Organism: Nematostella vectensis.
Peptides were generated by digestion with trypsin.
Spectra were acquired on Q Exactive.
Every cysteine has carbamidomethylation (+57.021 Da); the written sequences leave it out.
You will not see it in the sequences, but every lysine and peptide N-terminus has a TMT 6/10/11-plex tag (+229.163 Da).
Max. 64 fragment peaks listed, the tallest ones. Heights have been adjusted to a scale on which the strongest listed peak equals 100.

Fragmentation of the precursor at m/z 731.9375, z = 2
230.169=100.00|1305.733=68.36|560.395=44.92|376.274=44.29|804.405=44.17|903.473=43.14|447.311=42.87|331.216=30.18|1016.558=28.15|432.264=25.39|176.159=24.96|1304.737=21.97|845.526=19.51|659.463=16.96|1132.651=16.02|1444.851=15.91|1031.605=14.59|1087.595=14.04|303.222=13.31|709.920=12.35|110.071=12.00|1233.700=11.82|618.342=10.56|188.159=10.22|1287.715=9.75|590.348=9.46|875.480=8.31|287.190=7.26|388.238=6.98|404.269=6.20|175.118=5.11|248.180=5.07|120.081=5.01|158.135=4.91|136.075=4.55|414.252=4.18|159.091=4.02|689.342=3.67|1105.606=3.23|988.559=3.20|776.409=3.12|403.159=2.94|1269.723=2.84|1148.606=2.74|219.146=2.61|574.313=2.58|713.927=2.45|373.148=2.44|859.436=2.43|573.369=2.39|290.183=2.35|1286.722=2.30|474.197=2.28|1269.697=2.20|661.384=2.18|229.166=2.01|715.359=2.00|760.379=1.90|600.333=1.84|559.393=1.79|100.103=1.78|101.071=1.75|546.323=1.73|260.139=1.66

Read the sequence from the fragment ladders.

Charge 2+ and m/z 731.9375 put the neutral mass of the precursor at 1461.860 Da.

The y series is read from the C-terminus and starts from water plus a proton (19.018):
y1 376.274: +357.256 = K(+229.16)
y2 447.311: +71.037 = A
y3 560.395: +113.084 = L/I
y4 659.463: +99.068 = V
y ion 845.526: +186.063 = a gap that may be W, or A + D, or E + G (this step gives no order)
y ion 1031.605: +186.079 = W
y ion 1132.651: +101.046 = T
What remains between the final y ion and the whole peptide (MH+)? 330.22 = T with the terminal +229.16

From the N-terminus, the b series, with one proton (1.007) as its origin:
b1 331.216: +330.209 = T with the terminal +229.16
b2 432.264: +101.048 = T
b3 618.342: +186.078 = W
b ion 804.405: +186.063 = a gap that may be W, or A + D, or E + G (this step gives no order)
b ion 903.473: +99.068 = V
b ion 1016.558: +113.085 = L/I
b ion 1087.595: +71.037 = A
Delta (MH+ - H2O - last b): 357.26 = K(+229.16)

Together the steps give TTW(186.063 Da)VLAK, with each open stretch written as its mass. I and L are not distinguished.

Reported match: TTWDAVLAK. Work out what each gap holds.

- DA: calculated 186.064, observed 186.063
The peptide's calculated mass is 1461.860 Da.

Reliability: confident, 99%
Marked peaks: 159.091 W immonium, 230.169 whole tag, 303.222 a1, 331.216 b1, 373.148 int WDA, 376.274 y1, 403.159 int TWD, 404.269 a2, 414.252 b2-H2O, 432.264 b2, 447.311 y2, 474.197 int TWDA, 560.395 y3, 590.348 a3, 600.333 b3-H2O, 618.342 b3, 659.463 y4, 715.359 b4-H2O, 776.409 a5, 804.405 b5, 845.526 y6, 875.480 a6, 903.473 b6, 988.559 a7, 1016.558 b7, 1031.605 y7, 1087.595 b8, 1132.651 y8